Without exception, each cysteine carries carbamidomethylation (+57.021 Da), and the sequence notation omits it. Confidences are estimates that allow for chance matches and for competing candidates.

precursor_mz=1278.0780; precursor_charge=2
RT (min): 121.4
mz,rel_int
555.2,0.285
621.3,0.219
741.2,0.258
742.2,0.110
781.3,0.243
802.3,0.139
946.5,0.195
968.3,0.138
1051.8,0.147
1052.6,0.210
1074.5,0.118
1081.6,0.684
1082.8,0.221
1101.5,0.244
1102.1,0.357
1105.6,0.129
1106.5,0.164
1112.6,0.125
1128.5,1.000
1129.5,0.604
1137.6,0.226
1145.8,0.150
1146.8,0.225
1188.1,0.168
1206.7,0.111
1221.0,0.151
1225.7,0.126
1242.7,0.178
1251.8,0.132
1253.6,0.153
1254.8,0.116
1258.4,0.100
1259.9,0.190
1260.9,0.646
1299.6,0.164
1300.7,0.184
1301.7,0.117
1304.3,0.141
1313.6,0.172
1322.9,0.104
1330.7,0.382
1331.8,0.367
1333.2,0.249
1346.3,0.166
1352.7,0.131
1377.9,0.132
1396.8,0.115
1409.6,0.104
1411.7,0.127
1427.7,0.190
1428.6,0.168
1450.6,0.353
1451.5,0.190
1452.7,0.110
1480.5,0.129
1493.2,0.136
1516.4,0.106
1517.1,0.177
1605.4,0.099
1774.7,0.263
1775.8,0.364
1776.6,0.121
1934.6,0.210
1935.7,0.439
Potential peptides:
1. [Gln->pyro-Glu]-QGCLLDACQVQGHPGGLCPAVATY	fairly high, 90%
Chemical formula: C108H167N31O35S3
Calculated mass: 2554.1403 Da
Mass error: +0.4 ppm
Explained intensity: 34%
Bond coverage: 9 of 23
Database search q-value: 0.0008
From protein: IgGFc-binding protein (FCGBP, Q9Y6R7)
Taxon: Homo sapiens
Neutral mass: 2554.141 Da
Residues whose order the peaks leave open: Q1-L5, D6-A7, C8-V10, P14-L17, P19-V21, A22-Y24
Peak identities: 555.2 b5 | 621.3 y6 | 741.2 b7 | 742.2 b7 M+1 | 781.3 y7 | 1101.5 b21(2+) | 1105.6 y11 | 1128.5 b10 | 1129.5 b10 M+1 | 1299.6 y13 | 1313.6 b12 | 1409.6 y14-H2O | 1427.7 y14 | 1428.6 y14 M+1 | 1450.6 b13 | 1451.5 b13 M+1 | 1774.7 b17

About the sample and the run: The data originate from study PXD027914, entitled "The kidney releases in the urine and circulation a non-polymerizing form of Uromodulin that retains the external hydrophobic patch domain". The sample analysed here came from Homo sapiens. The sample was digested using chymotrypsin. Fragmentation by CID. Expect fragment mass errors of up to 0.5 m/z.